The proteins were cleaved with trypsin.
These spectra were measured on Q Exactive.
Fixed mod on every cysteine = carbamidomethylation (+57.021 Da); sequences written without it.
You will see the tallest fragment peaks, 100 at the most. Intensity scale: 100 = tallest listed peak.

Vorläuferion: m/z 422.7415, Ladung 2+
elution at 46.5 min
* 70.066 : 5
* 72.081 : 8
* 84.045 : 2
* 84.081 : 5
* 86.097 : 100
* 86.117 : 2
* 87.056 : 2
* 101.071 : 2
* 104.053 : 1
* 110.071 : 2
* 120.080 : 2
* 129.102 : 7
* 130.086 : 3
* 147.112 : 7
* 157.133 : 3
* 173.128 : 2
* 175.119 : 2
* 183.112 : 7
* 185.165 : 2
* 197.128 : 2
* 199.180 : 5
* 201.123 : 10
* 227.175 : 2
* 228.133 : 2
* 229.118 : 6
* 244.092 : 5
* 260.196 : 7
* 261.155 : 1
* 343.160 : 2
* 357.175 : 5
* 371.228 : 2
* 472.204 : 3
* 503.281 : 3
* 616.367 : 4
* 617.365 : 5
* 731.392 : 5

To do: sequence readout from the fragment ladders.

Precursor m/z 422.7415, charge 2+, neutral mass 843.468 Da.

With water plus a proton (19.018) as the starting point, the y ladder from the C-terminus reads:
y1 147.112: +128.094 = K
y2 260.196: +113.084 = L/I
y4 503.281: +243.085 = a gap, perhaps D + Q, or E + N, or G + W
y5 616.367: +113.086 = L/I
y6 731.392: +115.025 = D
The last y ion falls 113.08 short of MH+, which corresponds to L/I

Partial sequence: LDL<243.085>LK. Read L as L or I.

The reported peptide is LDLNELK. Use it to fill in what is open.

243.085: NE, 243.086 by calculation
Whole peptide: calculated 843.470 Da, measured 843.468.

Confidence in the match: 0.99
Fragment annotation: immonium E-18 (84.045); immonium K-17 (84.081); immonium L/I (86.097); immonium N (87.056); y1-18 (129.102); y1-17 (130.086); y1 (147.112); a2 (201.123); LN internal (228.133); b2 (229.118); NE internal (244.092); y2 (260.196); DLN internal (343.160); LNE internal (357.175); y3-18 (371.228); DLNE internal (472.204); y4 (503.281); y5 (616.367); y6 (731.392)